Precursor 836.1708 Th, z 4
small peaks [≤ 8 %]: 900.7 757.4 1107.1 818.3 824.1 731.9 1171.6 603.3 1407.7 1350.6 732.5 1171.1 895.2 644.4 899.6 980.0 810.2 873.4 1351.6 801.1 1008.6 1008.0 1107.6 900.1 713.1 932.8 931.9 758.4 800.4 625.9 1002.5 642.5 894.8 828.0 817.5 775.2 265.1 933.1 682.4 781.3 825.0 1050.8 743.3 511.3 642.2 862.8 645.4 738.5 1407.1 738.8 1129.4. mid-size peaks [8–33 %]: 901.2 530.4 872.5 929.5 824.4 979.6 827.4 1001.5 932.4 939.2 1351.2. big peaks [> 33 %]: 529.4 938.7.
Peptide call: ALDAPNVGKDAVVLVHPTC(cam)GPTQEDDIPGTVR
ID confidence: fairly confident
Modifications: carbamidomethylation on C19
Theoretical neutral mass: 3340.6722 Da
Intensity explained: 60%
Bond coverage: 12 of 31
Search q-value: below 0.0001
Source protein: sulfate adenylyltransferase (AB1Y20_018687, A0AB34JS56)
Residues: 228-259
Neutral mass: 3340.654 Da
Order taken from the database: A1-G8, K9-L14, P17-T18, G20-T22, P28-R32
Annotation:
529.4: y5
938.7: b27^3
901.2: b26^3
530.4: y5 iso1
872.5: y8
824.4: b24^3
979.6: b19^2
1001.5: y9
757.4: y7
1107.1: b22^2
731.9: b15^2
1350.6: b26^2
1171.1: b23^2
899.6: b18^2
873.4: y8 iso1
758.4: y7 iso1
800.4: b16^2
1002.5: y9 iso1
642.5: y6
682.4: b14^2
511.3: y5-H2O
738.5: b8
1129.4: y10

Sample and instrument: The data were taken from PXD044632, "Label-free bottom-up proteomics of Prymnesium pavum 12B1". The sample was prepared from Prymnesium parvum. Sample details: strain: 12B1; material: lyophilized cell pellet; extract: tryptic peptides (urea/SDS lysate). Cleaved with trypsin. How were the spectra acquired? On Orbitrap Fusion, using CID. Fragment tolerance: 0.5 m/z.